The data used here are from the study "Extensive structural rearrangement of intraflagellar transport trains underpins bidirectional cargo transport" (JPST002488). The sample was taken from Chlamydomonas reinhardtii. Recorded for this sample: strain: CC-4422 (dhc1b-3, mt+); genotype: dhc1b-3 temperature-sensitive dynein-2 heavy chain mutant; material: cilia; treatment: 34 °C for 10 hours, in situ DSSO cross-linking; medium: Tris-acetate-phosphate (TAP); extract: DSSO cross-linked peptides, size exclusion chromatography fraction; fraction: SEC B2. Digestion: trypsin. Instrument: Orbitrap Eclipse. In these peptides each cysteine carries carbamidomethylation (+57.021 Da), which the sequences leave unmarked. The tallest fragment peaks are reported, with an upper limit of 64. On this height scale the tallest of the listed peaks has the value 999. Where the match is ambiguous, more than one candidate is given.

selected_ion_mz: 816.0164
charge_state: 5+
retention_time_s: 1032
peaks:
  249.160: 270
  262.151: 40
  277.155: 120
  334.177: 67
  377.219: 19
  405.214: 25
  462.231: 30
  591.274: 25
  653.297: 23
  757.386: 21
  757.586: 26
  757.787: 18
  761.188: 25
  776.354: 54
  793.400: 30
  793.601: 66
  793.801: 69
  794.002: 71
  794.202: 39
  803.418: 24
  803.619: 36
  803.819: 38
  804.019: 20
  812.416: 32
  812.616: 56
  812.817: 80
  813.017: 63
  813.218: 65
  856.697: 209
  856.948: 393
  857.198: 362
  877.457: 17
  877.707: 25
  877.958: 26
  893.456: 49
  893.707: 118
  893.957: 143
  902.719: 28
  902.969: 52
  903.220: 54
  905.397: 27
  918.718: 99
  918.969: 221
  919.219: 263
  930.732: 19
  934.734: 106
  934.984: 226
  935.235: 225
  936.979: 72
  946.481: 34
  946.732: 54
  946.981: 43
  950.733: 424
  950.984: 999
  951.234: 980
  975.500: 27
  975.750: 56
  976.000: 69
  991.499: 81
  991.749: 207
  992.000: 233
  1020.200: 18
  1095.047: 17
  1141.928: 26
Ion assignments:
- y2+ +SR, 262.151
- y4+ +AE, 462.231
- y5+ +E, 591.274
- y7+ +GQ, 776.354
- y8+ +E, 905.397
- y20++, 1095.047
- y32+++, 1141.928
- b2+ +IY, 277.155
- b3+ +G, 334.177
- b4+ +A, 405.214
- b6+ +TM[Oxidation], 653.297
- b29+++, 1020.200
- b16-NH3++, 793.400
- a2+, 249.160
- a4+, 377.219
- prec-H2O^5, 812.416
- prec-NH3^5, 812.616
- prec-NH3^5 isotope, 812.817
- prec-NH3^5 2nd isotope, 813.017
- prec-NH3^5 3rd isotope, 813.218
Peptide candidates:
- IYGATM[Oxidation]PTAGTGIRPVREPVERPIGSYTALEGQEAESR | 0.90
Modified residues: oxidation on M6 | Precursor mass error: +0.6 ppm | Matched intensity: 15% | Bonds covered: 11 of 37 | Source protein: Uncharacterized protein (CHLRE_08g372350v5, A8JEU9) | Residues: 38-75 | Protein's organism: Chlamydomonas reinhardtii | Stretches of unproven order: I1-Y2, T5-M6, P7-E18, P19-A29, G32-Q33, A35-E36, S37-R38